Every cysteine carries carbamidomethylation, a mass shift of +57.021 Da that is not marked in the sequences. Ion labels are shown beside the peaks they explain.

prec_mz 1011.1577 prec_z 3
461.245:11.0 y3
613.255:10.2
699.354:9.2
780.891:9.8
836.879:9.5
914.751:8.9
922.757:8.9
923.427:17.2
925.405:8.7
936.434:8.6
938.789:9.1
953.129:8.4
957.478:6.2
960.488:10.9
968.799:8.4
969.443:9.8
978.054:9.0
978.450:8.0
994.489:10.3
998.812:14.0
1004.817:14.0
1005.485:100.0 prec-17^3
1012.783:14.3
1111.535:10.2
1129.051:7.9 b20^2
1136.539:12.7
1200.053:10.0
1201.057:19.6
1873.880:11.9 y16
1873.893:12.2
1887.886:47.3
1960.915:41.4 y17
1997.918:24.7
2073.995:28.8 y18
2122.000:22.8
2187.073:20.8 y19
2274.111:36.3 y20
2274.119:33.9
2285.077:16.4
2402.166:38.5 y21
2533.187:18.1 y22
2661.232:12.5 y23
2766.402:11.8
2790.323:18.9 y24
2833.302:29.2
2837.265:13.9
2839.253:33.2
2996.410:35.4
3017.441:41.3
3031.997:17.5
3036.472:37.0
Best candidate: QIEQMQSLISDAEERGEQALQDAWQK
Confidence in the match: 0.90
Modifications: none
Molecular formula: C127H203N37O47S
Calculated monoisotopic mass: 3030.4353 Da
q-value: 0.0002

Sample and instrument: Protease for the digest: trypsin. Analysis was carried out on timsTOF HT.